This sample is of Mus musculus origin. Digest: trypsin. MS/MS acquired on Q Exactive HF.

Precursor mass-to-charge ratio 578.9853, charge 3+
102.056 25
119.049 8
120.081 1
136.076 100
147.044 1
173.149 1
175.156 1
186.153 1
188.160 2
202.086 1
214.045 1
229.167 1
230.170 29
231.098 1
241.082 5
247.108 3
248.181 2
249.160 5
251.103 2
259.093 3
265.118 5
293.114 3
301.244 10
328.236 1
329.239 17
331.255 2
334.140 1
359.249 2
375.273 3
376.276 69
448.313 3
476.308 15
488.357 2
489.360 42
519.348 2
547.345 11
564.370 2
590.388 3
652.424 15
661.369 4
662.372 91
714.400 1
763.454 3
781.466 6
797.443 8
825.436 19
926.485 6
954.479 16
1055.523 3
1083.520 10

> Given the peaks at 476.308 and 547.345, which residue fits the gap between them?
Here the gap is 71.037, a match for alanine (A) with its residue mass of 71.037.

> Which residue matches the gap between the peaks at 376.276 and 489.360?
The distance between the peaks is 113.084, which fits the residue mass of leucine or isoleucine (L/I), 113.084.

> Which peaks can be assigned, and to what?
y1 376.276, y2 489.360, y3 652.424, y4 781.466, b1 329.239, b2 476.308, b3 547.345, b4 662.372, b5 825.436, b6 954.479, b7 1083.520, y1-NH3 359.249, y4-H2O 763.454, a1 301.244, a2 448.313, a3 519.348, a5 797.443, a6 926.485, a7 1055.523, internal EE-CO 231.098, internal EE-H2O 241.082, internal EE 259.093, internal YE-CO 265.118, internal YE 293.114, internal FAD 334.140, Imm-E 102.056, Imm-F 120.081, Imm-Y 136.076, intact tag 230.170

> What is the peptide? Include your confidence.
[TMT6plex]-VFADYEEYIK[TMT6plex] [0.99]

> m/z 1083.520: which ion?
The ion b7 accounts for m/z 1083.520: the first 7 residues (VFADYEE), charge 1+.

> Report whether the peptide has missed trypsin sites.
Zero missed sites.

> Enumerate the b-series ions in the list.
b1, b2, b3, b4, b5, b6 and b7.

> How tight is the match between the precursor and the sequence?
Error +3.4 ppm vs. calculated m/z 578.9833.